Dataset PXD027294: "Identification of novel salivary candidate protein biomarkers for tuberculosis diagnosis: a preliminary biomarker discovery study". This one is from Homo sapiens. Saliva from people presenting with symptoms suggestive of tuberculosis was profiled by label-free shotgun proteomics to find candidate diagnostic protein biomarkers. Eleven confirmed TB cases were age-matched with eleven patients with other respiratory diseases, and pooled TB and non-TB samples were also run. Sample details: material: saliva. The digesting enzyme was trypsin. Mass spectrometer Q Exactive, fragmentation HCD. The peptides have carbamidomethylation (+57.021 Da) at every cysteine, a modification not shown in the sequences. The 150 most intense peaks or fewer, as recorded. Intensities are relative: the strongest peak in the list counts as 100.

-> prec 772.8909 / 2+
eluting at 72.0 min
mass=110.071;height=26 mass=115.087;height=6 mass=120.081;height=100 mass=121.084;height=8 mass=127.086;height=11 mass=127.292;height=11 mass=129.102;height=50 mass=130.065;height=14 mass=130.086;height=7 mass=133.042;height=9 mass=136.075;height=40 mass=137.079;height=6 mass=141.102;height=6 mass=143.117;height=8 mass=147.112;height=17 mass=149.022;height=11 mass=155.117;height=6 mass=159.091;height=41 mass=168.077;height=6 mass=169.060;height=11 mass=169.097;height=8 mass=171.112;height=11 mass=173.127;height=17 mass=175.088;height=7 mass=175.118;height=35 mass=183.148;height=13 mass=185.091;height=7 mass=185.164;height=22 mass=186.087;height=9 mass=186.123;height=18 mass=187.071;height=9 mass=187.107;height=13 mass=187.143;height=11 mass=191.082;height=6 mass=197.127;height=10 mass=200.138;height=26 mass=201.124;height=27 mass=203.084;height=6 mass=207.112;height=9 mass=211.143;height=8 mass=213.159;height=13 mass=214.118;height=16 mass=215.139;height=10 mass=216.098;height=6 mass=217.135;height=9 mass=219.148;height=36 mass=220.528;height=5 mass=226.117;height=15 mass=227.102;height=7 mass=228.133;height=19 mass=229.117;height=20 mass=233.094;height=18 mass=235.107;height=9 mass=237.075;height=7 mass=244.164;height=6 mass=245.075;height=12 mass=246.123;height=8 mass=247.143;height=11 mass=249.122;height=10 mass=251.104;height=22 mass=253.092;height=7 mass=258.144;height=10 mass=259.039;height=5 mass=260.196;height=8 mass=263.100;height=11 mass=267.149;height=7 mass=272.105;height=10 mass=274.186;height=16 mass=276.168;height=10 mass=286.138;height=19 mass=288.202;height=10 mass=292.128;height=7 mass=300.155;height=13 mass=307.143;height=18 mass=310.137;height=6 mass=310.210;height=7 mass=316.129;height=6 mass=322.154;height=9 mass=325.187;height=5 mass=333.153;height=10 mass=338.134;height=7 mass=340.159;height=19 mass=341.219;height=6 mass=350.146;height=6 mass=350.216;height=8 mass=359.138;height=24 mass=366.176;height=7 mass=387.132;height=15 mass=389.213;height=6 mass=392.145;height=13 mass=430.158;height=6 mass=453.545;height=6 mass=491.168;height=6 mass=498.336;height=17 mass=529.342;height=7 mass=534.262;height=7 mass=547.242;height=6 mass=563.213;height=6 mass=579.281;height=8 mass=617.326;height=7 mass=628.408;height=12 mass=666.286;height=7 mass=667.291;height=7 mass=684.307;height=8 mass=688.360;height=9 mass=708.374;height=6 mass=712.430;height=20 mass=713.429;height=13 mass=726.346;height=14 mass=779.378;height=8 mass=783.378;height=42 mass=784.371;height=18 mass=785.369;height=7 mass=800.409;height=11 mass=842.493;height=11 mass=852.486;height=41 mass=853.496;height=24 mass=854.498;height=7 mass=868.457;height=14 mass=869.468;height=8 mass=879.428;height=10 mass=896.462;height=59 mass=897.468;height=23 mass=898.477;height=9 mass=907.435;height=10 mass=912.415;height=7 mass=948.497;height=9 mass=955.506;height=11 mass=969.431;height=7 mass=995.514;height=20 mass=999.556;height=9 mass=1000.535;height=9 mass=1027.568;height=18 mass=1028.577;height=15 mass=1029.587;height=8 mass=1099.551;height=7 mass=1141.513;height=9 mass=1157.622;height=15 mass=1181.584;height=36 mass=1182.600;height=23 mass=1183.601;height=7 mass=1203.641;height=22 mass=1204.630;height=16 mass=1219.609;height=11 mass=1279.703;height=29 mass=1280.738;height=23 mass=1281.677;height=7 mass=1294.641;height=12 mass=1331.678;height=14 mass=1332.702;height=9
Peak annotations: 251.10: y2 +MT; 213.16: b2 +VI; 350.22: b3 +H; 579.28: b5 +DN; 726.35: b6 +F; 783.38: b7 +G; 896.46: b8 +I; 995.51: b9 +V; 1181.58: b11 +EG; 233.09: y2-H2O; 948.50: y9-H2O; 879.43: b8-NH3; 185.16: a2; 868.46: a8; 286.14: internal VEG; 300.16: internal EGL; 366.18: internal IHD; 110.07: H immonium; 120.08: F immonium; 121.08: F immonium isotope; 869.47: a8 isotope; 897.47: b8 isotope; 898.48: b8 2nd isotope
Peptide matches:
- VIHDNFGIVEGLMT (confidence 0.99)
Chemical formula: C69H109N17O21S | Intensity explained: 25% | Bond coverage: 9 of 13 | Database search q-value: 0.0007 | Precursor neutral mass: 1543.767 Da | Specificity: one end was not made by the enzyme